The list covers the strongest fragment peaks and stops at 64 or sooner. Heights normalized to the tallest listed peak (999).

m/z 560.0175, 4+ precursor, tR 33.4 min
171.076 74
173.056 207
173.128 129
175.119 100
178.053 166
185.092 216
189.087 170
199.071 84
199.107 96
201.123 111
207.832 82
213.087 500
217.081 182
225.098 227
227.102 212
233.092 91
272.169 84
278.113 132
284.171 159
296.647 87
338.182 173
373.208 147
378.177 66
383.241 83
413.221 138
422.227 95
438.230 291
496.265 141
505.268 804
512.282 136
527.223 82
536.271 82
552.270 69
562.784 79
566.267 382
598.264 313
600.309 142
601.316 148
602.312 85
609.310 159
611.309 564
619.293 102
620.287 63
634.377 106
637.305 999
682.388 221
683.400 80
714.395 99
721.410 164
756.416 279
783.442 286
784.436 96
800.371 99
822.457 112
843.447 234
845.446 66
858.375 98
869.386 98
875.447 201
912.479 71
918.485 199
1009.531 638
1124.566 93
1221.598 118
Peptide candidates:
* SHLGGNAYSEPDPETGIEVHK (confidence 99%)
PTMs: none; Chemical formula: C96H145N27O35; Mass error: +0.6 ppm; Intensity explained: 60%; From protein: UDP-galactopyranose mutase (RAM_01135, A0A9R0NQG3); Precursor neutral mass: 2236.041 Da; Order not shown by the fragments: S1-H2, G4-N6, S9-E10, G16-I17, H20-K21
Fragment annotation:
171.076 74 ?
173.056 207 ?
173.128 129 ?
175.119 100 ?
178.053 166 ?
185.092 216 int. PD-CO
189.087 170 int. SE-CO
199.071 84 int. SE-H2O
199.107 96 int. EP-CO
201.123 111 ?
207.832 82 ?
213.087 500 int. PD
217.081 182 int. SE
225.098 227 b2
227.102 212 int. EP
233.092 91 ?
272.169 84 ?
278.113 132 ?
284.171 159 y2
296.647 87 ?
338.182 173 b3
373.208 147 ?
378.177 66 ?
383.241 83 y3
413.221 138 ?
422.227 95 ?
438.230 291 ?
496.265 141 y9-H2O++
505.268 804 y9++
512.282 136 y4
527.223 82 ?
536.271 82 ?
552.270 69 ?
562.784 79 y10++
566.267 382 b6
598.264 313 ?
600.309 142 ?
601.316 148 ?
602.312 85 ?
609.310 159 a7
611.309 564 y11++
619.293 102 b7-H2O
620.287 63 ?
634.377 106 ?
637.305 999 b7
682.388 221 y6
683.400 80 ?
714.395 99 ?
721.410 164 ?
756.416 279 ?
783.442 286 y7
784.436 96 ?
800.371 99 b8
822.457 112 ?
843.447 234 ?
845.446 66 ?
858.375 98 ?
869.386 98 b9-H2O
875.447 201 ?
912.479 71 y8
918.485 199 ?
1009.531 638 y9
1124.566 93 y10
1221.598 118 y11

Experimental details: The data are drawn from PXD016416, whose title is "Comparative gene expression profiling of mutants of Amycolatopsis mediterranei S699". The sample originates from Amycolatopsis mediterranei S699. Conditions of this sample: material: cells. The peptides result from digestion with trypsin. MS used: Q Exactive.